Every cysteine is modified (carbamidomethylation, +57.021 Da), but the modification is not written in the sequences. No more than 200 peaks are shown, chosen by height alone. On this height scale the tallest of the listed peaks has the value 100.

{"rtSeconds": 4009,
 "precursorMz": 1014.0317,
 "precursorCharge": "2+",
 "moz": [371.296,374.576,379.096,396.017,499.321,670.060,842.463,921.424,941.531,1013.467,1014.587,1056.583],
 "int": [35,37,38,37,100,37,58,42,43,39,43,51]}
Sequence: LNGGSPANFLDVGGGATPAAIK
Confidence in the match: 60%
Observed mass: 2026.049 Da
Ions assigned:
499.321,y5
842.463,y10
941.531,y11
1056.583,y12

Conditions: Material from Aspergillus brasiliensis CBS 101740 was analysed. The sample: strain: CBS 101740; material: conidia; treatment: untreated control; dose: 0 J/cm2. Digest: trypsin. Analysis was carried out on Q Exactive HF.